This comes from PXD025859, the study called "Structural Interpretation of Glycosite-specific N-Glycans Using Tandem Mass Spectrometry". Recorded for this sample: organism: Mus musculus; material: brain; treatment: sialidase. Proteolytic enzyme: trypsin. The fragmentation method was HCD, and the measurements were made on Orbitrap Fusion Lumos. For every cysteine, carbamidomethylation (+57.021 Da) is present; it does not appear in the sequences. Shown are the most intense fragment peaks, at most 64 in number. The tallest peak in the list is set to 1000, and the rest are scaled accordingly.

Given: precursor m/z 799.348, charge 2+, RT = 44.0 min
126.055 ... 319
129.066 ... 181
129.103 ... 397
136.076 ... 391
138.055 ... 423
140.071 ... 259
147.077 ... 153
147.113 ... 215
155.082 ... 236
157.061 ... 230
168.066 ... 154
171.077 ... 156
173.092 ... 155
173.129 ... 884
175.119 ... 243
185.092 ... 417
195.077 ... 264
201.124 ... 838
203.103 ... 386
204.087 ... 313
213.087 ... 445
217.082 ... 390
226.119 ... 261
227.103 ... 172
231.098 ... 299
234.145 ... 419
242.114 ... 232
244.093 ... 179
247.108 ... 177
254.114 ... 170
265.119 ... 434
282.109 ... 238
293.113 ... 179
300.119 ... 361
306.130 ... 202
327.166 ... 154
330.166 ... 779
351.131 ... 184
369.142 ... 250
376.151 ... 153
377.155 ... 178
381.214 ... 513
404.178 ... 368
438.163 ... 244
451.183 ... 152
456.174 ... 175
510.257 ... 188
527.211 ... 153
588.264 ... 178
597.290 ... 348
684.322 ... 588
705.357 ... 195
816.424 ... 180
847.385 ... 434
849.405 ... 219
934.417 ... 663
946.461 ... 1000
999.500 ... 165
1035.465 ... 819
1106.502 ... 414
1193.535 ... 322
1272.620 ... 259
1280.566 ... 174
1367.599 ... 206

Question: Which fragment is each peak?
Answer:
m/z 147.113: y1 +K
m/z 234.145: y2 +S
m/z 381.214: y3 +F
m/z 510.257: y4 +E
m/z 597.290: y5 +S
m/z 684.322: y6 +S
m/z 847.385: y7 +Y
m/z 934.417: y8 +S
m/z 1035.465: y9 +T
m/z 1106.502: y10 +A
m/z 1193.535: y11 +S
m/z 1280.566: y12 +S
m/z 1367.599: y13 +S
m/z 231.098: b2 +ET
m/z 129.103: y1-H2O
m/z 588.264: y11-H2O^2
m/z 213.087: b2-H2O
m/z 300.119: b3-H2O
m/z 203.103: a2
m/z 451.183: internal SSEF
m/z 136.076: immonium Y

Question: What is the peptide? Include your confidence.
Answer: ETSSSATSYSSEFSK (99%)

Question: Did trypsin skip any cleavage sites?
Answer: None present.